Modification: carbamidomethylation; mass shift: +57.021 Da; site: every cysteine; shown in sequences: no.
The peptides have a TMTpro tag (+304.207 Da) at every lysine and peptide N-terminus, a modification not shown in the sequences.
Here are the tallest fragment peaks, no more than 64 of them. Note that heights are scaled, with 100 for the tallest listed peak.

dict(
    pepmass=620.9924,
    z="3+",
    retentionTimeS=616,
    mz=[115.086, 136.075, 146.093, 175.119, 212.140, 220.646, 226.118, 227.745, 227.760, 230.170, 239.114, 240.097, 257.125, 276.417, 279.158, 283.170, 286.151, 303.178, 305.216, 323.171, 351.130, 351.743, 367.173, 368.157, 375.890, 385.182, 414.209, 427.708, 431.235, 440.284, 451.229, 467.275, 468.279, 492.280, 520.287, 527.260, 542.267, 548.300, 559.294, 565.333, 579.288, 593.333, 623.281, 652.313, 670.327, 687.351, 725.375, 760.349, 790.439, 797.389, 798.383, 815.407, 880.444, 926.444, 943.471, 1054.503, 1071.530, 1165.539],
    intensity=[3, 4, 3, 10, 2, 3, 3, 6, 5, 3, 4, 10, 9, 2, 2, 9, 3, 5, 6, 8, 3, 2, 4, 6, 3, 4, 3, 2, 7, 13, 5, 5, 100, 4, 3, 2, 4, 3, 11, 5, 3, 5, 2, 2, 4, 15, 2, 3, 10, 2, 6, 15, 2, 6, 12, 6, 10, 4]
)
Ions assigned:
| m/z | ion |
|---|---|
| 175.12 | y1 |
| 303.18 | y2 |
| 431.24 | y3 |
| 559.29 | y4 |
| 687.35 | y5 |
| 815.41 | y6 |
| 943.47 | y7 |
| 1071.53 | y8 |
| 468.28 | b1 |
| 565.33 | b2 |
| 790.44 | b4 |
| 286.15 | y2-17 |
| 414.21 | y3-17 |
| 542.27 | y4-17 |
| 670.33 | y5-17 |
| 798.38 | y6-17 |
| 926.44 | y7-17 |
| 1054.50 | y8-17 |
| 440.28 | a1 |
| 226.12 | internal PQ |
| 257.13 | internal QQ |
| 323.17 | internal PPQ |
| 385.18 | internal QQQ |
| 451.23 | internal PPQQ |
| 579.29 | internal PPQQQ |
| 136.08 | imm(Y) |
| 305.22 | whole tag |
Ranking:
1. YPPQQQQQQQQR (0.99)
Mods: only the fixed ones
Calculated mass: 1859.9563 Da
Error: -0.5 ppm
Matched intensity: 71%
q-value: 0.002
Source protein: AT-rich interactive domain-containing protein 1A (ARID1A, O14497)
Residues: 1324-1335
Organism: Homo sapiens
Observed mass: 1859.955 Da

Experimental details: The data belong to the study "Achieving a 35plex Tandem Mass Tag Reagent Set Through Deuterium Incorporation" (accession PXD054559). Material from Homo sapiens was analysed. The sample: material: cells. The enzyme used for digestion was trypsin. Peptide fragmentation: HCD.